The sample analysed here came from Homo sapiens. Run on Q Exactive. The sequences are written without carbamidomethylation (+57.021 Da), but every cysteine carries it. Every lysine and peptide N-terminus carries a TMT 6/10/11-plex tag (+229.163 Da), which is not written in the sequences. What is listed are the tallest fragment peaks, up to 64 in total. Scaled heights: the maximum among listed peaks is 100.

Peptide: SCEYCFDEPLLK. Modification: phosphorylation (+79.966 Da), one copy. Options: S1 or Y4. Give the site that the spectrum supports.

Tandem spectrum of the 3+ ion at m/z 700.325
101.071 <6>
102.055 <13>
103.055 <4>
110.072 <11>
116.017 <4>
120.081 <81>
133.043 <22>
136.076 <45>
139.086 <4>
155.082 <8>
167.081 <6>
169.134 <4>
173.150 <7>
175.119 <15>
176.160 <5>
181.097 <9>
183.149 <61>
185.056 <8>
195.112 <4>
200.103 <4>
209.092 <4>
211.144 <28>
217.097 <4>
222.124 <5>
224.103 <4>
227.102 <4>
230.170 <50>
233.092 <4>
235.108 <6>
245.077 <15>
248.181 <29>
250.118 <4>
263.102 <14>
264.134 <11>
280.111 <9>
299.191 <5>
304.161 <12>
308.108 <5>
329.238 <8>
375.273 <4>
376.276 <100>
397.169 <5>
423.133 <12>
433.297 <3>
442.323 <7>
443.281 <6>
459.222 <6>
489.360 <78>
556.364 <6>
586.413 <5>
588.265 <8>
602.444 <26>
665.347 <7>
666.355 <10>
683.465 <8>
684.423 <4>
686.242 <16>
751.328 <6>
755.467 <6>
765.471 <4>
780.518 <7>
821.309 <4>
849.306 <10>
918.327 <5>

Result: site S1, S[Phospho]CEYCFDEPLLK. The site that agrees with b1 at 397.169 and b3 at 686.242 is S1 and not Y4.

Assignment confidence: confident, 99%
Peak labels:
376.276: y1
120.081: imm. F
489.360: y2
183.149: internal-PL-CO
230.170: tag ion
136.076: imm. Y
211.144: internal-PL
602.444: y3
133.043: imm. C(cam)
686.242: b3
245.077: internal-DE
263.102: internal-FD
102.055: imm. E
423.133: internal-CFD
849.306: b4
280.111: internal-CF-CO
588.265: b3-H3PO4
751.328: b4-H3PO4
235.108: internal-FD-CO
459.222: b2-H3PO4
397.169: b1
308.108: internal-CF
209.092: internal-EP-H2O
821.309: a4
227.102: internal-EP